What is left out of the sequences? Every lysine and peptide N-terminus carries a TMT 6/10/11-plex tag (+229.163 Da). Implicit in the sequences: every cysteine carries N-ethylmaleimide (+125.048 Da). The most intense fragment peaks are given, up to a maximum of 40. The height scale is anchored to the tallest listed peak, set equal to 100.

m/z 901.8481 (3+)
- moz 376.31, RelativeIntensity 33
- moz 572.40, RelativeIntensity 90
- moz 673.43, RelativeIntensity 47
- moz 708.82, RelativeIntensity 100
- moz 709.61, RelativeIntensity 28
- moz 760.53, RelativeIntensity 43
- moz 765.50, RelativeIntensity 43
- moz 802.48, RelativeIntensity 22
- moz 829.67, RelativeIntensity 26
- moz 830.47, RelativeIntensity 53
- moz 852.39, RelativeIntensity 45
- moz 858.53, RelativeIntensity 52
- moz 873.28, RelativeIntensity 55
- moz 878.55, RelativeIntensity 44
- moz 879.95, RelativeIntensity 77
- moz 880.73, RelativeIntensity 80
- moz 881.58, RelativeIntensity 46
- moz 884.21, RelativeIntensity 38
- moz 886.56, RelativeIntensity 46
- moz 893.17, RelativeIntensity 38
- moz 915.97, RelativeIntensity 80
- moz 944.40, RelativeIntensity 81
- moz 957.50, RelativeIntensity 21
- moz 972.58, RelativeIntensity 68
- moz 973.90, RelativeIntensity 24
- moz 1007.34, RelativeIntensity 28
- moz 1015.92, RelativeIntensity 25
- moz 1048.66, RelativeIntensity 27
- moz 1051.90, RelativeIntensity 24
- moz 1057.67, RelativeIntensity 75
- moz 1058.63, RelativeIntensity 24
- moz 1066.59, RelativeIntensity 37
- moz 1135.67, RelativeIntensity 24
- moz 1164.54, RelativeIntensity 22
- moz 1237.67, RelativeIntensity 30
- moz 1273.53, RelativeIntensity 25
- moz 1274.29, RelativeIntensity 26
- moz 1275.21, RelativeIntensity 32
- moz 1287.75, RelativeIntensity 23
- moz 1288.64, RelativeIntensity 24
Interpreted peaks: 376.31 [y1], 572.40 [y3], 673.43 [y4], 708.82 [b9(2+)], 760.53 [y5], 765.50 [b10(2+)], 829.67 [b6], 873.28 [y6], 880.73 [y12(2+)], 915.97 [b13(2+)], 944.40 [b7], 972.58 [b14(2+)], 1015.92 [b15(2+)], 1066.59 [b16(2+)], 1135.67 [y17-H2O(2+)], 1164.54 [b18(2+)], 1287.75 [y10]
Call: SVQNGNDKDITAELSTPVK
Confidence: confident, 99%
Formula: C108[13C]12H202N27[15N]3O39
Explained intensity: 51%
Bonds covered: 9 of 18
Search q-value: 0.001
Observed mass: 2702.522 Da
Residues the ladder does not order: S1-N6, K8-D9, T11-E13, P17-V18

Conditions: Origin (species): Mus musculus. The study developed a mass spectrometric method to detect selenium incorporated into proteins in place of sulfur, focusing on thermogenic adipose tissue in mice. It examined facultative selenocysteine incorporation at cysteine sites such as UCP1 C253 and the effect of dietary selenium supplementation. Enzymatic digestion was performed using trypsin. Which instrument and fragmentation? LTQ Orbitrap Velos and CID. The fragment scans are low resolution (about ±0.5 m/z).